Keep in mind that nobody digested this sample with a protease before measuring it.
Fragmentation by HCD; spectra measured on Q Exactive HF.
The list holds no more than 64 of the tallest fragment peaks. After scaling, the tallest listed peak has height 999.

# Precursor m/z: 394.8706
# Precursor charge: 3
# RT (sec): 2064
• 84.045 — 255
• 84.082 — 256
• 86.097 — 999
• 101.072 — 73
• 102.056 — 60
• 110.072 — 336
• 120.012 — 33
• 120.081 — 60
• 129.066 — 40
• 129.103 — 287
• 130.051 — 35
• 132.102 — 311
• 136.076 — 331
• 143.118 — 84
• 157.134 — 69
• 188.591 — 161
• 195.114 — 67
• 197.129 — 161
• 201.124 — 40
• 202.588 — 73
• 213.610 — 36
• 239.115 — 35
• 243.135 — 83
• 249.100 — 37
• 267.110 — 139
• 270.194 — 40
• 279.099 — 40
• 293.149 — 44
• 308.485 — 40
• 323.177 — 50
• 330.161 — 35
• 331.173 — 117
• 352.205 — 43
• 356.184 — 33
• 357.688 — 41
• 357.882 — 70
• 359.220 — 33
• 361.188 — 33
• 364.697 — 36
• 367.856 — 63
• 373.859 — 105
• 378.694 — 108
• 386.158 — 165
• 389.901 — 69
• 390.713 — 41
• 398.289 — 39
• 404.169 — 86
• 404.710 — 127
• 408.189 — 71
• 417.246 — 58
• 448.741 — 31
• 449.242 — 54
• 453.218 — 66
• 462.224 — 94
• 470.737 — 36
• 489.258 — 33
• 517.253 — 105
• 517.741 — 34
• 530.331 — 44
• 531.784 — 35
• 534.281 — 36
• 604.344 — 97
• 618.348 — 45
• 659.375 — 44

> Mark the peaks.
132.102 → y1 +L
267.110 → b2 +HE
404.169 → b3 +H
202.588 → b3++
517.253 → b4 +L
323.177 → b5++ +K
404.710 → b6++ +Y
462.224 → b7++ +D
243.135 → y2-NH3
249.100 → b2-H2O
386.158 → b3-H2O
453.218 → b7-H2O++
517.741 → b8-NH3++
239.115 → a2
489.258 → a4
279.099 → int(YD)
84.045 → Imm-E-H2O
84.082 → Imm-K-NH3
86.097 → Imm-L/I
101.072 → Imm-Q
102.056 → Imm-E
110.072 → Imm-H
136.076 → Imm-Y

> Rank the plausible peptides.
1. HEHLKYDQL [99%]

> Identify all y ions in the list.
y1.

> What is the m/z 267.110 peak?
Ion: b2. m/z: 267.110. Corresponds to the first 2 residues (HE), charge 1+.

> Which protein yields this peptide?
Rho GTPase-activating protein 8 (ARHGAP8, P85298), residues 177 to 185.

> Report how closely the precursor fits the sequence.
Calculated m/z: 394.8683; error: +6.0 ppm.